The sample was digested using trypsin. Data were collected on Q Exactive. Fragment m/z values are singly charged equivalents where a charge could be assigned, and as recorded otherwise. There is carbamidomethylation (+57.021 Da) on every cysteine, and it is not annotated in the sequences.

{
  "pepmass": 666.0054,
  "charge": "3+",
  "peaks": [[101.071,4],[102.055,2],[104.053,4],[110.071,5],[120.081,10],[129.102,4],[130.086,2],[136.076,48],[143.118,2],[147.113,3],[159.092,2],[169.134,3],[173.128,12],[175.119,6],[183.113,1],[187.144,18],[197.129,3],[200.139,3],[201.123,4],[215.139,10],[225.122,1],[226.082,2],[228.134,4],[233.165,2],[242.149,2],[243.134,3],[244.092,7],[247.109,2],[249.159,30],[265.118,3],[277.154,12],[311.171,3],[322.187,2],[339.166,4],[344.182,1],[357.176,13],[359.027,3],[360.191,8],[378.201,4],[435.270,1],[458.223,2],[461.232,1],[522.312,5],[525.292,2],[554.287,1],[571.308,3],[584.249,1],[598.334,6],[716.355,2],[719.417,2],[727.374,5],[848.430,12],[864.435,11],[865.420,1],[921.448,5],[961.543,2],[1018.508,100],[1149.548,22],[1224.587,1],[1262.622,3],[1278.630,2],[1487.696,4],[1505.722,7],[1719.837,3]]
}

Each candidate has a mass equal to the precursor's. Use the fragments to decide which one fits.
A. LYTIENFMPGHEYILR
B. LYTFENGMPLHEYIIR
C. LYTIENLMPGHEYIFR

LYTIENLMPGHEYIFR (C).

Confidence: near certain
Labelled peaks: E immonium (102.055), M immonium (104.053), H immonium (110.071), F immonium (120.081), Y immonium (136.076), y(1) (175.119), internal-TI-CO (187.144), internal-TI-H2O (197.129), internal-NL-CO (200.139), internal-TI (215.139), internal-IE-H2O (225.122), internal-EN-H2O (226.082), internal-NL (228.134), internal-IE (243.134), internal-EN (244.092), internal-YT-H2O (247.109), a(2) (249.159), internal-YT (265.118), b(2) (277.154), y(2) (322.187), internal-IEN-H2O (339.166), internal-TIE (344.182), internal-IEN (357.176), b(3)-H2O (360.191), b(3) (378.201), y(3) (435.270), internal-TIEN (458.223), y(7)++ (461.232), internal-PGHEY (584.249), y(4) (598.334), b(6)-H2O (716.355), y(5) (727.374), y(6) (864.435), y(7) (921.448), y(8) (1018.508), y(9) (1149.548), y(10) (1262.622), y(12)-H2O (1487.696), y(12) (1505.722), y(14) (1719.837)